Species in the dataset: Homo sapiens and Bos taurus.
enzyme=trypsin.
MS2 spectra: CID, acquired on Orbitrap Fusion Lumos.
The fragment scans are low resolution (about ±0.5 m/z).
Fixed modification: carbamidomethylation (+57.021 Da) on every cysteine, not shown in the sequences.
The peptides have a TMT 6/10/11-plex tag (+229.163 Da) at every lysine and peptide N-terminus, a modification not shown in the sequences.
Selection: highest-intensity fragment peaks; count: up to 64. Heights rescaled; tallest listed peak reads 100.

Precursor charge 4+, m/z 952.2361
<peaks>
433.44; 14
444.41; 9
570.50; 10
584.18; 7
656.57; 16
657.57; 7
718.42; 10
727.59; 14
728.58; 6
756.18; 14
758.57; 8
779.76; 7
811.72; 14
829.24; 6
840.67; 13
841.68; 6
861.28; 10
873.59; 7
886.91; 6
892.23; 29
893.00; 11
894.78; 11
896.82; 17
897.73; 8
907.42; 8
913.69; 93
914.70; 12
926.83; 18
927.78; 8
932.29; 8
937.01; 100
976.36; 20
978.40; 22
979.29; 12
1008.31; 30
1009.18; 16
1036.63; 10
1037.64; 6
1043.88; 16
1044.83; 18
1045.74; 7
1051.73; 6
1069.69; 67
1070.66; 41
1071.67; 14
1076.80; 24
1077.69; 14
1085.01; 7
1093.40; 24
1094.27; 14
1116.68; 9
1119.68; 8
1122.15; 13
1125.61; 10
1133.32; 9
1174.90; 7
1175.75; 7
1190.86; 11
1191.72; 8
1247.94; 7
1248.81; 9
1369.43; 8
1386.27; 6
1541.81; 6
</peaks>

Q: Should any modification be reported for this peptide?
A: Yes, report oxidation on M19.

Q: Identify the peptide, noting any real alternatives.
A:
* VDIVAINDPFIDLHYMVYM(ox)FQYDSTHGK (prob. 85%)

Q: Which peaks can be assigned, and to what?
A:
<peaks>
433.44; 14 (y2)
444.41; 9 (b2)
570.50; 10 (y3)
584.18; 7 (unassigned)
656.57; 16 (b4)
657.57; 7 (b4 13C)
718.42; 10 (y15³⁺)
727.59; 14 (b5)
728.58; 6 (b5 13C)
756.18; 14 (y16³⁺)
758.57; 8 (y5)
779.76; 7 (unassigned)
811.72; 14 (y11²⁺)
829.24; 6 (unassigned)
840.67; 13 (b6)
841.68; 6 (b6 13C)
861.28; 10 (y12²⁺)
873.59; 7 (y6)
886.91; 6 (unassigned)
892.23; 29 (unassigned)
893.00; 11 (unassigned)
894.78; 11 (unassigned)
896.82; 17 (b14²⁺)
897.73; 8 (unassigned)
907.42; 8 (unassigned)
913.69; 93 (unassigned)
914.70; 12 (unassigned)
926.83; 18 (unassigned)
927.78; 8 (unassigned)
932.29; 8 (unassigned)
937.01; 100 (unassigned)
976.36; 20 (unassigned)
978.40; 22 (b15²⁺)
979.29; 12 (unassigned)
1008.31; 30 (y14²⁺)
1009.18; 16 (unassigned)
1036.63; 10 (y7)
1037.64; 6 (y7 13C)
1043.88; 16 (b16²⁺)
1044.83; 18 (unassigned)
1045.74; 7 (unassigned)
1051.73; 6 (b8-H2O)
1069.69; 67 (b8)
1070.66; 41 (b8 13C)
1071.67; 14 (unassigned)
1076.80; 24 (y15²⁺)
1077.69; 14 (unassigned)
1085.01; 7 (unassigned)
1093.40; 24 (b17²⁺)
1094.27; 14 (unassigned)
1116.68; 9 (unassigned)
1119.68; 8 (unassigned)
1122.15; 13 (unassigned)
1125.61; 10 (b26³⁺)
1133.32; 9 (y16²⁺)
1174.90; 7 (b18²⁺)
1175.75; 7 (unassigned)
1190.86; 11 (y17²⁺)
1191.72; 8 (unassigned)
1247.94; 7 (unassigned)
1248.81; 9 (unassigned)
1369.43; 8 (y20²⁺)
1386.27; 6 (unassigned)
1541.81; 6 (b12)
</peaks>

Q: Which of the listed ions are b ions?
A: b2, b4, b5, b6, b8, b12, b14, b15, b16, b17, b18 and b26.

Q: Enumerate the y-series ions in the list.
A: y2, y3, y5, y6, y7, y11, y12, y14, y15, y16, y17 and y20.

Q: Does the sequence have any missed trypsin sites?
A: Missed sites: 0.

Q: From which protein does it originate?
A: Glyceraldehyde-3-phosphate dehydrogenase (GAPDH, P10096, Bos taurus), residues 26 to 53 (not unique: other genes encoding it, 3).